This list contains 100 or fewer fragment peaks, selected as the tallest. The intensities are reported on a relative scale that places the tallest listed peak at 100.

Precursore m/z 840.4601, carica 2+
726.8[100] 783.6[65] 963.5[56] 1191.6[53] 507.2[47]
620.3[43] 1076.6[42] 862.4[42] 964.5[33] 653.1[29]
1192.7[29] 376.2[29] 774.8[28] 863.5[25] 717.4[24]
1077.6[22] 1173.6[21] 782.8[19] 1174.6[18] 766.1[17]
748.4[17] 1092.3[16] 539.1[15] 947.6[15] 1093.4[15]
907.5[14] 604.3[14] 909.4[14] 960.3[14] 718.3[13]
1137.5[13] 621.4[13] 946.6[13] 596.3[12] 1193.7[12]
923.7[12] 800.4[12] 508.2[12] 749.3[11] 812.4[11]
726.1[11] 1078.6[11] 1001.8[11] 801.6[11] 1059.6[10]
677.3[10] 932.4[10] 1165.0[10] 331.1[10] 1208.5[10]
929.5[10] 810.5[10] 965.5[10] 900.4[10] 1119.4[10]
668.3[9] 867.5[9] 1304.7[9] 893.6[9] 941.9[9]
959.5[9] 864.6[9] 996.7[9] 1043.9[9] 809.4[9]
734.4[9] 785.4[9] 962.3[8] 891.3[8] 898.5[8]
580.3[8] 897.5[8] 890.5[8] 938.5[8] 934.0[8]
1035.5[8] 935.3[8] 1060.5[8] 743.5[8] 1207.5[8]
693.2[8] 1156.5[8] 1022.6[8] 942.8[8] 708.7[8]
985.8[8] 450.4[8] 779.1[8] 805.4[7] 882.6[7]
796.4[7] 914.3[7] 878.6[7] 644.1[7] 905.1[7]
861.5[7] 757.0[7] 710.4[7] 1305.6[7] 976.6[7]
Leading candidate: DIFIDLTNKLGFQR
Reliability: high, 99%
Elemental formula: C77H122N20O22
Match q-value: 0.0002
Source protein: 1,3-beta-glucan synthase component bgs4 (bgs4, O74475)
Residues: 211-224
Observed mass: 1678.906 Da
Residues whose order the peaks leave open: D1-I2, F12-R14
Fragment matches:
- y12++, 726.8
- y8, 963.5
- y10, 1191.6
- y4, 507.2
- y5, 620.3
- y9, 1076.6
- y7, 862.4
- y8 isotope, 964.5
- y10 isotope, 1192.7
- b3, 376.2
- y7 isotope, 863.5
- b6, 717.4
- y9 isotope, 1077.6
- b10, 1173.6
- y6, 748.4
- b5, 604.3
- b6 isotope, 718.3
- y5 isotope, 621.4
- y10++, 596.3
- b7-H2O, 800.4
- y4 isotope, 508.2
- y9-NH3, 1059.6
- b8, 932.4
- y11, 1304.7
- b10-NH3, 1156.5
- y3, 450.4
- b8-H2O, 914.3
- y11 isotope, 1305.6

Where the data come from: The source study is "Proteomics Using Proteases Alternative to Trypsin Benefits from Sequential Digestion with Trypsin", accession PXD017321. Organism of origin: Schizosaccharomyces pombe OY26. The sample: strain: oy26; material: whole cell lysate; extract: in-gel digest with AspN. enzyme=Asp-N. Instrument = LTQ Orbitrap Elite; fragmentation = CID. Low-resolution MS/MS; allow 0.5 m/z on fragment masses.